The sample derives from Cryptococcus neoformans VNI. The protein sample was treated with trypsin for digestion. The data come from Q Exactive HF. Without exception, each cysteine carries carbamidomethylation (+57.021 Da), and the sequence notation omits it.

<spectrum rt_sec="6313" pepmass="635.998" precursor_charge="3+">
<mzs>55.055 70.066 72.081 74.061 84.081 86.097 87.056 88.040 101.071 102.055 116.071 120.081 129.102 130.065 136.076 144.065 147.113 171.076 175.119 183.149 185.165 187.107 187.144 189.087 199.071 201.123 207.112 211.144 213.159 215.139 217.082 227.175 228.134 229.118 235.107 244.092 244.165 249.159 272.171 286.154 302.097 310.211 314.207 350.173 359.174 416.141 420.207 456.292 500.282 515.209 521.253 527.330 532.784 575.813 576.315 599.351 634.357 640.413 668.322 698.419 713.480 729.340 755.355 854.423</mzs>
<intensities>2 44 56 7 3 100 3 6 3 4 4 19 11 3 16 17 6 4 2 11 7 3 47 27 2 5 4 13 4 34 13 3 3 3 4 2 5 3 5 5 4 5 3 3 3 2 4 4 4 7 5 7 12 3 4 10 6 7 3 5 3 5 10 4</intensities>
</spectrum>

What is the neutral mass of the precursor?
Using (m/z − 1.00728) × 3, the mass is 1904.972 Da.

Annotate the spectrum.
- 147.113: y1 +K
- 74.061: y1 2+
- 420.207: y4 +GSE
- 521.253: y5 +T
- 668.322: y6 +F
- 755.355: y7 +S
- 854.423: y8 +V
- 532.784: y10 2+ +PL
- 215.139: b2 +TI
- 314.207: b3 +V
- 729.340: b7
- 129.102: y1-H2O
- 187.144: a2
- 183.149: internal IP-CO
- 185.165: internal IV-CO
- 187.107: internal VS
- 189.087: internal SE-CO
- 199.071: internal SE-H2O
- 201.123: internal DI-CO
- 207.112: internal SF-CO
- 211.144: internal IP
- 213.159: internal IV
- 217.082: internal SE
- 229.118: internal DI
- 235.107: internal SF
- 244.092: internal NE
- 310.211: internal PLV
- 416.141: internal GNED
- 70.066: Imm-P
- 72.081: Imm-V
- 84.081: Imm-K-NH3
- 86.097: Imm-L/I
- 87.056: Imm-N
- 88.040: Imm-D
- 102.055: Imm-E
- 120.081: Imm-F

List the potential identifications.
TIVGNEDIPLVSFTGSEK [very strong]

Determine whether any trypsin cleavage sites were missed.
Zero.

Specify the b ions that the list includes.
b2, b3 and b7.

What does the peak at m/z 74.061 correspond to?
The peak at m/z 74.061 is the ion y1 2+, which here means the last residue (K), charge 2+.